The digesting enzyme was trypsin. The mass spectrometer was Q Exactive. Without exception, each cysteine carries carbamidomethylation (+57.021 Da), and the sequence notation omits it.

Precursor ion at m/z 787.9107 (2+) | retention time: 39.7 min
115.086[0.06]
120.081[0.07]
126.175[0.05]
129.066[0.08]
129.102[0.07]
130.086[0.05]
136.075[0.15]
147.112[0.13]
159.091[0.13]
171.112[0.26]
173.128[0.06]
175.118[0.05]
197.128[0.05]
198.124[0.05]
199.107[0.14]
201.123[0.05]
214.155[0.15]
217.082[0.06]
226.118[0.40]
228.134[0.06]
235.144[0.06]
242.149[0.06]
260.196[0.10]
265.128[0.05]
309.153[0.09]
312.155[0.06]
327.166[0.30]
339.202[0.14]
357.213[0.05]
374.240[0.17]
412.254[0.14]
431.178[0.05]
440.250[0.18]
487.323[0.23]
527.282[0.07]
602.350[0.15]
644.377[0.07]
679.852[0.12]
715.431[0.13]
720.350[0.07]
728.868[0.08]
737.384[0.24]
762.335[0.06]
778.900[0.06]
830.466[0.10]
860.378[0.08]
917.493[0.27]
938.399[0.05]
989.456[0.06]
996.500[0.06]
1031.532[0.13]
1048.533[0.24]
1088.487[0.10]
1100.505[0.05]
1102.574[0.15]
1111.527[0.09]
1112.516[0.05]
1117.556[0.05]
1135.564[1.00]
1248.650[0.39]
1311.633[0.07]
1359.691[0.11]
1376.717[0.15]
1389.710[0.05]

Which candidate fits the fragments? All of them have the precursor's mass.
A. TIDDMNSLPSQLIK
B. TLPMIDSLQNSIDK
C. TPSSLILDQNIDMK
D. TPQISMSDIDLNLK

Candidate D.

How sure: confident, 99%
Marked peaks:
129.102: y1-H2O
130.086: y1-NH3
147.112: y1
171.112: a2
173.128: internal IS-CO
198.124: internal PQ-CO
199.107: b2
201.123: internal IS
214.155: internal QI-CO
226.118: internal PQ
228.134: internal LN
242.149: internal QI
260.196: y2
309.153: b3-H2O
327.166: b3
339.202: internal PQI
357.213: y3-NH3
374.240: y3
412.254: a4
431.178: internal SDID
440.250: b4
487.323: y4
527.282: b5
602.350: y5
679.852: y12-H2O++
715.431: y6
728.868: y13-NH3++
737.384: y13++
778.900: p-H2O++
830.466: y7
860.378: b8
917.493: y8
1048.533: y9
1088.487: b10
1117.556: y10-H2O
1135.564: y10
1248.650: y11
1359.691: y12-NH3
1376.717: y12